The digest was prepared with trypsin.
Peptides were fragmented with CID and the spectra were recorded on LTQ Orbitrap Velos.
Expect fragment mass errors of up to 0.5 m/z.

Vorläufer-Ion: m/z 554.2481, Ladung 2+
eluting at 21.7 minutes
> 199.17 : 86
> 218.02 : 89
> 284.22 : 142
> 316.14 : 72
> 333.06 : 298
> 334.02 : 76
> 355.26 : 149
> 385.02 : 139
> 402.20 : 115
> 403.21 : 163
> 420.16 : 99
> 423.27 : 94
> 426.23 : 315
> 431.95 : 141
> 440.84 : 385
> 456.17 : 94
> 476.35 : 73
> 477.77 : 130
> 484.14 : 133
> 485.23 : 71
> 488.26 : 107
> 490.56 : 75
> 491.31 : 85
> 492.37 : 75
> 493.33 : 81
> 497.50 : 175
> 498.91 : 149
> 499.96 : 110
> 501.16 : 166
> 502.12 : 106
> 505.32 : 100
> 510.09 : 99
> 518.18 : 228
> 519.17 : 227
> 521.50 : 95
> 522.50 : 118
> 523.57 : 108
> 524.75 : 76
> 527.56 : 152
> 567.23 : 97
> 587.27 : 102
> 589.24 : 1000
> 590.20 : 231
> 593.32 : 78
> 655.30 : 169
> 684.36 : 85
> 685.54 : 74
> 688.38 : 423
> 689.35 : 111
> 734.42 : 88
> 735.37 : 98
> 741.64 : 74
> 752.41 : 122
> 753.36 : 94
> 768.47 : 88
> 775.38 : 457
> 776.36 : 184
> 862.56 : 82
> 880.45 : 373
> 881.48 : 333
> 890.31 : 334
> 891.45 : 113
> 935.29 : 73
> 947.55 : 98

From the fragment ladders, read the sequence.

A neutral mass of 1106.482 Da follows from the precursor at m/z 554.2481 with charge 2+.

y series read C-terminus first; origin at water plus a proton (19.018):
y2 284.22: +265.20 = possibly H + K/Q
y3 355.26: +71.04 = A
y4 426.23: +70.97 = A
y5 589.24: +163.01 = Y
y6 688.38: +99.14 = V
y7 775.38: +87.00 = S
y8 890.31: +114.93 = D
y9 947.55: +57.24 = G
Interval from the last y ion to the full peptide (MH+): 159.94 = C(+57.02)

b series, read from the N-terminus, beginning at a proton (1.007):
b2 218.02: +217.01 = possibly C(+57.02) + G
b3 333.06: +115.04 = D
b4 420.16: +87.10 = S

The steps fix C(+57.02)GDSVYAA[gap 265.20], where a mass stands for residues that they leave open.

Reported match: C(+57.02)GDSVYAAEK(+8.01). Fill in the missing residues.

265.20 Da is EK(+8.01), whose residues add up to 265.152.
Peptide mass: 1106.479 Da (calculated).

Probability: 99%
Assignments: b2 (218.02), y2 (284.22), b3-17 (316.14), b3 (333.06), y3 (355.26), b4 (420.16), y4 (426.23), b5-18 (501.16), y5 (589.24), y5 isotope (590.20), y6 (688.38), y6 isotope (689.35), y7 (775.38), y7 isotope (776.36), y8 (890.31), y8 isotope (891.45), b9-18 (935.29), y9 (947.55)